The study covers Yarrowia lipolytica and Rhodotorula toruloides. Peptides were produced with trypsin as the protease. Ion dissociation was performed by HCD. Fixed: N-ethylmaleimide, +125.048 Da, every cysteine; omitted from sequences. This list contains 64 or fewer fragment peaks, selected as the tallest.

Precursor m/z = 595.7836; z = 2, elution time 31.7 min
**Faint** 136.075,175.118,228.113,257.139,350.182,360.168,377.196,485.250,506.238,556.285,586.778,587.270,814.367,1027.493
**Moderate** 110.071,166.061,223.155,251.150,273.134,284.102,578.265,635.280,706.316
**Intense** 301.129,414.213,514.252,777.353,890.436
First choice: YHIAAEEMAR (confidence 99%)
Modifications: none
Mass error: -2.0 ppm
Explained intensity: 91%
Cleavages seen: 8 of 9
Observed mass: 1189.553 Da
Explained peaks: 110.071 (imm H), 136.075 (imm Y), 175.118 (y1+), 223.155 (HI-CO internal), 251.150 (HI internal), 273.134 (a2+), 301.129 (b2+), 360.168 (y3-NH3+), 377.196 (y3+), 414.213 (b3+), 485.250 (b4+), 506.238 (y4+), 514.252 (y9++), 556.285 (b5+), 586.778 (prec-H2O++), 587.270 (prec-NH3++), 635.280 (y5+), 706.316 (y6+), 777.353 (y7+), 814.367 (b7+), 890.436 (y8+), 1027.493 (y9+)